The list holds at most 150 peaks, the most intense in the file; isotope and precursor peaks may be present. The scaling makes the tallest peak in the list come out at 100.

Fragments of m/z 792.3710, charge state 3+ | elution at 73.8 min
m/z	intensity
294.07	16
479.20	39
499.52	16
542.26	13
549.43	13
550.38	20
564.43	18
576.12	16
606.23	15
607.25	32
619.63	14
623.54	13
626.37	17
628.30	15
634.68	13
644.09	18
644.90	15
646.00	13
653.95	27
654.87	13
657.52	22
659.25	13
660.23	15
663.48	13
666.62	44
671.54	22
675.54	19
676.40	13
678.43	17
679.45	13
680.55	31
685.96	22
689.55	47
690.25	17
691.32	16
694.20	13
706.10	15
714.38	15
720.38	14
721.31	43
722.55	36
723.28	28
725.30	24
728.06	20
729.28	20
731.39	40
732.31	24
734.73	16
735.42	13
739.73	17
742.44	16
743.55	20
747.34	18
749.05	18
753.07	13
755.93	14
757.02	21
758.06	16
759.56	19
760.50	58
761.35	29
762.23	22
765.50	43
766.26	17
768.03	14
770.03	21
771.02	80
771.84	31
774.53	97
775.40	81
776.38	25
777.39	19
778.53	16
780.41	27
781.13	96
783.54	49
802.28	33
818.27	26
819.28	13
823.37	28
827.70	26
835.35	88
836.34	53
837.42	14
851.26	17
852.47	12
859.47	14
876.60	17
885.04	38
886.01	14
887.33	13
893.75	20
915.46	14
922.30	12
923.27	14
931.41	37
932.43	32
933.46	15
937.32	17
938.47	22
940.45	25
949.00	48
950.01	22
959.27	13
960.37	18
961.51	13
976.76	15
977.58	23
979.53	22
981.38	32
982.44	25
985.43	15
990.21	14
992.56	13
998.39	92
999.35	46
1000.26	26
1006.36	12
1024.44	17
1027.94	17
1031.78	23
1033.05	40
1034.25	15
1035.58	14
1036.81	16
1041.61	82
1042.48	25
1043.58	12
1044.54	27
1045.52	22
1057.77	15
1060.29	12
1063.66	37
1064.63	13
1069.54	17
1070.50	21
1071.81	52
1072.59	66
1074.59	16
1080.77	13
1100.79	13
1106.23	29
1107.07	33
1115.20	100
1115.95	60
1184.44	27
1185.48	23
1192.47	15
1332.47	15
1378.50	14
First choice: TMADKLAAEIM[Oxidation]DAYNNQGGAFK
Match confidence: 99%
Mods: oxidation on M11; Chemical formula: C101H159N27O35S2; Mass error: -0.9 ppm; Share of listed intensity explained: 31%; Precursor neutral mass: 2374.091 Da; Residues whose order the peaks leave open: T1-M2, A3-L6, G19-A20
Peak annotations:
  294.07 y2
  479.20 y5
  607.25 y6
  721.31 y7
  835.35 y8
  998.39 y9
  1069.54 y10
  1184.44 y11
  666.62 y12++
  1071.81 y20++
  660.23 b6
  731.39 b7
  802.28 b8
  931.41 b9
  1044.54 b10
  653.95 b12++
  689.55 b13++
  771.02 b14++
  885.04 b16++
  949.00 b17++
  977.58 b18++
  1041.61 b20++
  1115.20 b21++
  732.31 b7 isotope
  836.34 y8 isotope
  999.35 y9 isotope
  1045.52 b10 isotope
  1185.48 y11 isotope

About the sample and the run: The protease used was trypsin. Acquired on LTQ Orbitrap Velos with CID. Fragments were measured at unit resolution, so match them within 0.5 m/z.